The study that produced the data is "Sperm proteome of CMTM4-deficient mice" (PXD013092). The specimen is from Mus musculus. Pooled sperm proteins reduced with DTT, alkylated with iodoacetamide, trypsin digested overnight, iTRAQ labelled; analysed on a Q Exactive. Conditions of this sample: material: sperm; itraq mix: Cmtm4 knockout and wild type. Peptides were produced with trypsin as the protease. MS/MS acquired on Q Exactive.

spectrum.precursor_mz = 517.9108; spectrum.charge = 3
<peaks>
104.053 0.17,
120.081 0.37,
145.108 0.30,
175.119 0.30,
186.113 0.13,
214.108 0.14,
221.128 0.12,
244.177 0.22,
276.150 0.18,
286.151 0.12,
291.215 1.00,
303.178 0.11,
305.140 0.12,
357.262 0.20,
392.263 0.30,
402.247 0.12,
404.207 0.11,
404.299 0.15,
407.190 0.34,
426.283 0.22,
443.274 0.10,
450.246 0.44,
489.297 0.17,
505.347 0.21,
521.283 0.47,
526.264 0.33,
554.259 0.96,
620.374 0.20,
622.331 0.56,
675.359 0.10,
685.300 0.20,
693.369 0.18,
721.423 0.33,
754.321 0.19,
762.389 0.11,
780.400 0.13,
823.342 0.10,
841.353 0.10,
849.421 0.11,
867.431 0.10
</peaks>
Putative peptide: [iTRAQ4plex]-MMFMSSATAFQR - 99%
Modified residues: an iTRAQ 4-plex tag on the N-terminus
Share of listed intensity explained: 60%
Bonds covered: 11 of 11
Measured neutral mass: 1550.711 Da
Residues the ladder does not order: none
Fragment ions: y1 at 175.119 | y2 at 303.178 | y3 at 450.246 | y4 at 521.283 | y5 at 622.331 | y6 at 693.369 | y7 at 780.400 | y8 at 867.431 | b1 at 276.150 | b2 at 407.190 | b3 at 554.259 | b4 at 685.300 | y2-NH3 at 286.151 | y6-H2O at 675.359 | y7-H2O at 762.389 | y8-H2O at 849.421 | b5-H2O at 754.321 | b6-H2O at 841.353 | a3 at 526.264 | M immonium at 104.053 | F immonium at 120.081 | intact tag at 145.108